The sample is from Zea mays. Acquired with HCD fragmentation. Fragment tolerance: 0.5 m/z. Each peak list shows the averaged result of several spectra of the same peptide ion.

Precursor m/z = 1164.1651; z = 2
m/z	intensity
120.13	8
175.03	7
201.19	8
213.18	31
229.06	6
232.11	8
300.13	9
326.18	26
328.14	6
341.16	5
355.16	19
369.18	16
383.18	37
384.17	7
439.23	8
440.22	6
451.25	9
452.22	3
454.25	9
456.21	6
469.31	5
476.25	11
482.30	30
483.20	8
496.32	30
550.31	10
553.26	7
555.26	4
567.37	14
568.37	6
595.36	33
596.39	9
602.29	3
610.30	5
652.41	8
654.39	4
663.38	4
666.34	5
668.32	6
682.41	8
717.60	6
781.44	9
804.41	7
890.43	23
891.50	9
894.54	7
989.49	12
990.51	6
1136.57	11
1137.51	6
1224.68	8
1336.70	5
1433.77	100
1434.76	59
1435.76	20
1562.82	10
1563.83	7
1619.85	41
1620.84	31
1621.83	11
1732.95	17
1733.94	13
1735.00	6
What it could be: {"LVLLGVIGEPLSFVSPMVMLGR": "99%"}
PTMs: none
Calculated monoisotopic mass: 2326.3157 Da
Bonds covered: 15 of 21
Assignments: 1433.77: y13, 1434.76: y13 M+1, 1619.85: y15, 595.36: b6, 1620.84: y15 M+1, 213.18: b2, 496.32: b5, 326.18: b3, 890.43: y8, 1732.95: y16, 567.37: a6, 1733.94: y16 M+1, 989.49: y9, 1136.57: y10, 476.25: y4, 1562.82: y14, 596.39: b6 M+1, 891.50: y8 M+1, 439.23: b4, 120.13: imm(F), 232.11: y2, 1563.83: y14 M+1, 175.03: y1, 894.54: b9, 1137.51: y10 M+1, 328.14: y3-NH3, 717.60: y13(2+), 990.51: y9 M+1, 1336.70: y12